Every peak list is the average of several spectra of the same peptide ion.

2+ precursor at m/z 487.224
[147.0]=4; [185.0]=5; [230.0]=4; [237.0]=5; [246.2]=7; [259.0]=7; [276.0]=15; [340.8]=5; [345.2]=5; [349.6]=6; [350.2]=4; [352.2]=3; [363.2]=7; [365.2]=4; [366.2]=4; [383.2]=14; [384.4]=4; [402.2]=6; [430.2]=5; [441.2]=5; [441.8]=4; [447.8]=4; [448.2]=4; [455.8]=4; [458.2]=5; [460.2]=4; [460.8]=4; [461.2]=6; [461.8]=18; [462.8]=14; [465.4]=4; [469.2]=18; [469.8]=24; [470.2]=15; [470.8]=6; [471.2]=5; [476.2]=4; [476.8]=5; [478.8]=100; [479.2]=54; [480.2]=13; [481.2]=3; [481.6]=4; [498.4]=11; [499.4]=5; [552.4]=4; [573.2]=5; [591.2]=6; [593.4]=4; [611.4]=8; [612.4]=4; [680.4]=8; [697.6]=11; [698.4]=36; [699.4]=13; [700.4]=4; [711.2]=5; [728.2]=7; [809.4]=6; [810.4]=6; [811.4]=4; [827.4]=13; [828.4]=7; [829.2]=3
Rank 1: C[+57.0215]DSLDHVK
Estimated confidence: almost certain
Molecular formula: C39H64N12O15S; Calculated mass: 972.4335 Da; Matched intensity: 41%; Bond coverage: 6 of 7; Order taken from the database: C1-D2
Peak identities:
[147.0]=4 y1; [185.0]=5 n/a; [230.0]=4 n/a; [237.0]=5 n/a; [246.2]=7 y2; [259.0]=7 n/a; [276.0]=15 b2; [340.8]=5 n/a; [345.2]=5 b3-H2O; [349.6]=6 n/a; [350.2]=4 n/a; [352.2]=3 n/a; [363.2]=7 b3; [365.2]=4 n/a; [366.2]=4 y3-NH3; [383.2]=14 y3; [384.4]=4 y3+i; [402.2]=6 n/a; [430.2]=5 n/a; [441.2]=5 n/a; [441.8]=4 n/a; [447.8]=4 n/a; [448.2]=4 n/a; [455.8]=4 n/a; [458.2]=5 b4-H2O; [460.2]=4 n/a; [460.8]=4 n/a; [461.2]=6 n/a; [461.8]=18 n/a; [462.8]=14 n/a; [465.4]=4 n/a; [469.2]=18 n/a; [469.8]=24 n/a; [470.2]=15 n/a; [470.8]=6 n/a; [471.2]=5 n/a; [476.2]=4 b4; [476.8]=5 n/a; [478.8]=100 n/a; [479.2]=54 precursor-NH3^2; [480.2]=13 n/a; [481.2]=3 n/a; [481.6]=4 n/a; [498.4]=11 y4; [499.4]=5 n/a; [552.4]=4 n/a; [573.2]=5 b5-H2O; [591.2]=6 b5; [593.4]=4 y5-H2O; [611.4]=8 y5; [612.4]=4 y5+i; [680.4]=8 y6-H2O; [697.6]=11 n/a; [698.4]=36 y6; [699.4]=13 y6+i; [700.4]=4 n/a; [711.2]=5 n/a; [728.2]=7 b6; [809.4]=6 b7-H2O; [810.4]=6 n/a; [811.4]=4 n/a; [827.4]=13 b7; [828.4]=7 b7+i; [829.2]=3 n/a

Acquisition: The material is from Danio rerio. Fragmentation | CID. Fragment masses are of low resolution, good to about 0.5 m/z.